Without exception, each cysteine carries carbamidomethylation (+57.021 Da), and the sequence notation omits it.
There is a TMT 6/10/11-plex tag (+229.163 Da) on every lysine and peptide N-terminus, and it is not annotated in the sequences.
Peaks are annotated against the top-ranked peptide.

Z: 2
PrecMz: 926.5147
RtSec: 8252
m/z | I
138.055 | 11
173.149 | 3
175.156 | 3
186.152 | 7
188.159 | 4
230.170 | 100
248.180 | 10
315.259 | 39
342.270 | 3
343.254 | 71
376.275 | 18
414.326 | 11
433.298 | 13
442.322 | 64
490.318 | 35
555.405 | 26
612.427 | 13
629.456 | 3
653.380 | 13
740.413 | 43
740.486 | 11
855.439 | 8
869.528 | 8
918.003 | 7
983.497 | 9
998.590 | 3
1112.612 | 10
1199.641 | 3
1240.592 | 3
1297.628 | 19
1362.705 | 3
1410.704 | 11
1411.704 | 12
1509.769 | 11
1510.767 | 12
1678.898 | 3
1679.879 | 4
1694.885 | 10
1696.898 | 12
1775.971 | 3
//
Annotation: 376.275 y1+ +K; 433.298 y2+ +G; 490.318 y3+ +G; 653.380 y4+ +Y; 740.413 y5+ +S; 855.439 y6+ +D; 983.497 y7+ +Q; 1240.592 y9+ +QE; 1297.628 y10+ +G; 1410.704 y11+ +L; 1509.769 y12+ +V; 343.254 b1+ +I; 442.322 b2+ +V; 555.405 b3+ +L; 612.427 b4+ +G; 740.486 b5+ +Q; 869.528 b6+ +E; 1112.612 b8+ +QD; 1199.641 b9+ +S; 1362.705 b10+ +Y; 315.259 a1+; 414.326 a2+; 918.003 precursor-NH3++; 230.170 tag ion; 1411.704 y11+ iso1; 1510.767 y12+ iso1
Top hit: IVLGQEQDSYGGK
Conf.: very high, 99%
Mods: only the fixed ones; Chemical formula: C76[13C]8H136N18[15N]2O26; Calculated monoisotopic mass: 1851.0144 Da; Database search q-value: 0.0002; Protein: Serum amyloid P-component (APCS, P02743); Precursor neutral mass: 1851.015 Da

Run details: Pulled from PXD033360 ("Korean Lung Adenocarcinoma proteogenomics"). Species: Homo sapiens. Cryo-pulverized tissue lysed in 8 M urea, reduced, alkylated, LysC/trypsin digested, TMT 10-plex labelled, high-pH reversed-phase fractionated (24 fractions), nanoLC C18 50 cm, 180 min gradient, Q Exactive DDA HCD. Enzyme used for proteolysis: trypsin. How were the spectra acquired? On Q Exactive, using HCD.